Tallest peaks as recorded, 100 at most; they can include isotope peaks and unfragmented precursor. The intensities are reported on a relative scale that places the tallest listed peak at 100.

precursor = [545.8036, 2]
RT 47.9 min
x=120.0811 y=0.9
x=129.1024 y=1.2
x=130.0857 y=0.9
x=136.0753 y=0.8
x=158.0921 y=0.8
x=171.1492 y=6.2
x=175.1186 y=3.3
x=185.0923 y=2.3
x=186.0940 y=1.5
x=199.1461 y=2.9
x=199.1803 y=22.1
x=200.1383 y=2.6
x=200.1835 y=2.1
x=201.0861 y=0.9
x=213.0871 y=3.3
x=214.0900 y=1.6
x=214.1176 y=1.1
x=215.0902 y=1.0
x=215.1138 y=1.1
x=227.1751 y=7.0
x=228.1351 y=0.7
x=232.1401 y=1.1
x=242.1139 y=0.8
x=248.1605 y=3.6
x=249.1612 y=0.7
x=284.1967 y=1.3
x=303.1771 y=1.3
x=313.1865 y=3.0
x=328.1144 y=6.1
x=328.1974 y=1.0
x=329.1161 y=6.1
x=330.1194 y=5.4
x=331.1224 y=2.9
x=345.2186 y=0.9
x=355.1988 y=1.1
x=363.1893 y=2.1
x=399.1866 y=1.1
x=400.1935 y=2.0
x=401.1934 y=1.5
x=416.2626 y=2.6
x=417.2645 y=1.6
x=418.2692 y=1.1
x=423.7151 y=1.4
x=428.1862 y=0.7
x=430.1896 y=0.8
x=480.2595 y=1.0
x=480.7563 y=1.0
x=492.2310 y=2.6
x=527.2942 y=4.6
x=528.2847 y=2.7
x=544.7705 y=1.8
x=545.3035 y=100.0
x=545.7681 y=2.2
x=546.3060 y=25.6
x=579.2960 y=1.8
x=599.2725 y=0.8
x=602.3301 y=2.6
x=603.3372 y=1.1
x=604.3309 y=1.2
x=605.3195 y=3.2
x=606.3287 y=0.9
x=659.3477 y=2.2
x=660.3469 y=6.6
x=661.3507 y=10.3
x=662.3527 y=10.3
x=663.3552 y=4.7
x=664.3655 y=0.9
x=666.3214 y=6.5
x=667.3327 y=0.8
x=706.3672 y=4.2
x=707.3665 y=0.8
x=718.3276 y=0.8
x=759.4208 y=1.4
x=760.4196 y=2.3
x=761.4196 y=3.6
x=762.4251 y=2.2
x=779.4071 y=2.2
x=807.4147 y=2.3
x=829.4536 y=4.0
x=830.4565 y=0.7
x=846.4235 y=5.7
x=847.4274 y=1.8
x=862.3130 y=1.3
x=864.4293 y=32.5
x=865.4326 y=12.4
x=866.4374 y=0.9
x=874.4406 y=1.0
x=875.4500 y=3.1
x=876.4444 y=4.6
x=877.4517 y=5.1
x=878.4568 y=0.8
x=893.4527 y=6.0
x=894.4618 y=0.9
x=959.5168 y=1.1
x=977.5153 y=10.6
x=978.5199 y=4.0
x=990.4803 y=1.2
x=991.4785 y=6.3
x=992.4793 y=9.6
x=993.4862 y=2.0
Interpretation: ILGTTLEDTK
How sure: confident
Mods: none
Elemental formula: C47H83N11O18
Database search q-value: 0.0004
Residues the ladder does not order: T9-K10
Fragment matches: 129.1024 (y_1-H2O), 130.0857 (y_1-NH3), 199.1803 (a_2), 200.1835 (a_2 M+1), 227.1751 (b_2), 248.1605 (y_2), 249.1612 (y_2 M+1), 284.1967 (b_3), 363.1893 (y_3), 423.7151 (y_8-H2O++), 480.2595 (y_9-H2O++), 480.7563 (y_9-H2O++ M+1), 492.2310 (y_4), 605.3195 (y_5), 606.3287 (y_5 M+1), 706.3672 (y_6), 707.3665 (y_6 M+1), 807.4147 (y_7), 846.4235 (y_8-H2O), 847.4274 (y_8-H2O M+1), 864.4293 (y_8), 865.4326 (y_8 M+1), 866.4374 (y_8 M+2), 959.5168 (y_9-H2O), 977.5153 (y_9), 978.5199 (y_9 M+1)

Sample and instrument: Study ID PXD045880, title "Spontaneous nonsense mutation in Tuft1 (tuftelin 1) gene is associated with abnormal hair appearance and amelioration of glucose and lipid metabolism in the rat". The biological source of the sample is Rattus norvegicus. Conditions of this sample: strain: BXH6 recombinant inbred; material: liver; genotype: wild type. The sample was digested using trypsin. Acquired on Orbitrap Exploris 480 with HCD.